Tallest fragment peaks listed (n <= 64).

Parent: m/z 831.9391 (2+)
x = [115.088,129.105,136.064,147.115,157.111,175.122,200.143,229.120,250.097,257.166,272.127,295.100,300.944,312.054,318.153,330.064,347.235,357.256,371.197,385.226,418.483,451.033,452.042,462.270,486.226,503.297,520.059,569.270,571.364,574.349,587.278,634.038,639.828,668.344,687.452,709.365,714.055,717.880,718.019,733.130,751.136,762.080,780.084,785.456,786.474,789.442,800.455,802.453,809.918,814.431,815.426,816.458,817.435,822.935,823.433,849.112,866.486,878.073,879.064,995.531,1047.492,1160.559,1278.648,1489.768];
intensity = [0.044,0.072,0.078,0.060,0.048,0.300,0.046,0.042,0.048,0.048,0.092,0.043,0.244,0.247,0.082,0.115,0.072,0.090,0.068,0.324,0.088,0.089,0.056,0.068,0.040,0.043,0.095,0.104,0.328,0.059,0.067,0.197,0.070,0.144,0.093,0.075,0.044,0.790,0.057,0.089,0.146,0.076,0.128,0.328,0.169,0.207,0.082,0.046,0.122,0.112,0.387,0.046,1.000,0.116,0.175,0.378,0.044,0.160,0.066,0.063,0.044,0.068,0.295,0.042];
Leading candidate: IDRPGEESYIQTVR
Posterior probability: 0.99
Mods: none; Elemental formula: C71H115N21O25; Precursor mass error: +15.8 ppm; Cleavages seen: 7 of 13; From protein: DNA-binding response regulator (ykoG, A0A1D2KQA7); Position in protein: 206-219; Observed mass: 1661.864 Da
Ions assigned: 175.12 is y1; 503.30 is y4; 866.49 is y7; 995.53 is y8; 1278.65 is y11; 639.83 is y11²⁺; 717.88 is y12²⁺; 229.12 is b2; 385.23 is b3; 668.34 is b6; 1047.49 is b9; 1160.56 is b10; 157.11 is y1-H2O; 257.17 is y2-NH3; 709.37 is y12-NH3²⁺; 822.94 is p-H2O²⁺; 823.43 is p-NH3²⁺

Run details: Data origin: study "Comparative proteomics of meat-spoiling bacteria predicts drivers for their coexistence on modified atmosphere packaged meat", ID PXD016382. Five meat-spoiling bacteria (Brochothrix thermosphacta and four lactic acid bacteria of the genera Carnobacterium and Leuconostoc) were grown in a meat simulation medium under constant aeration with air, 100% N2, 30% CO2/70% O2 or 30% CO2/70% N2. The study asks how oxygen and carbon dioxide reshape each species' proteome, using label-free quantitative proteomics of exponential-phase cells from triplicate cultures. Enzyme: trypsin. Run on Q Exactive HF-X, fragmented with HCD.